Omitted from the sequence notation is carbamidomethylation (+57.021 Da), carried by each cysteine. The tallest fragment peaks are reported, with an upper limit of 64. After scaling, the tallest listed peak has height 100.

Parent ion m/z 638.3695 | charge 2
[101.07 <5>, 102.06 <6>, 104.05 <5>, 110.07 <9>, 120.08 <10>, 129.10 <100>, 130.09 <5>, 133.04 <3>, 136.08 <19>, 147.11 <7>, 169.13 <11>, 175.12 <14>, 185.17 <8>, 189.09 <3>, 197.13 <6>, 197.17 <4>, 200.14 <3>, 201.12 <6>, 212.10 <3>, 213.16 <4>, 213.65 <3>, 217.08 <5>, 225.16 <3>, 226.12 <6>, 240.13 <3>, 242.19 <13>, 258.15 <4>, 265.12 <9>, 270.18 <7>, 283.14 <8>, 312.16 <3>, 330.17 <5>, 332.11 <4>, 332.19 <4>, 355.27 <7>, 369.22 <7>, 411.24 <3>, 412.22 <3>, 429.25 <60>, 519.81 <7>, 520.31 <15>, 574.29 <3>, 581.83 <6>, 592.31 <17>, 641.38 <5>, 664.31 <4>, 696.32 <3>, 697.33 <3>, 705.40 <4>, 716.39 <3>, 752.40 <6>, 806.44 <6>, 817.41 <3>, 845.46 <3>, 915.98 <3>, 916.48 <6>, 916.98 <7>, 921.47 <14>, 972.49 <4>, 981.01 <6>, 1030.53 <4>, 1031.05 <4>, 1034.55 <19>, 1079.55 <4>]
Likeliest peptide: LKLDTIYPGQK - 99%
Molecular formula: C59H98N14O17 | Mass error: +0.8 ppm | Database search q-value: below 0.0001 | Source protein: Large ribosomal subunit protein uL18 (DPMN_151457, A0A9D4J6Z2) | Protein positions: 113-123 | Measured neutral mass: 1274.724 Da
Marked peaks: y1 (147.11) | y3 (332.19) | y4 (429.25) | y5 (592.31) | y6 (705.40) | y7 (806.44) | y8 (921.47) | y9 (1034.55) | y10^2 (581.83) | b2 (242.19) | b3 (355.27) | y1-H2O (129.10) | y1-NH3 (130.09) | y2-NH3 (258.15) | y4-H2O (411.24) | y4-NH3 (412.22) | b2-NH3 (225.16) | internal PGQ (283.14) | internal LDT-H2O (312.16) | internal LDT (330.17) | Q immonium (101.07) | Y immonium (136.08)

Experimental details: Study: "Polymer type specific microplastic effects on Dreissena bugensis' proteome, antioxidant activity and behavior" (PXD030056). Derived from Dreissena rostriformis bugensis. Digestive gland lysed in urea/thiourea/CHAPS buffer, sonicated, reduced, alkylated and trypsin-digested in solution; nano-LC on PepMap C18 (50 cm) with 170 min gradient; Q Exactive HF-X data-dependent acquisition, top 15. Recorded for this sample: material: digestive gland. Digest: trypsin. Measured on Q Exactive HF-X.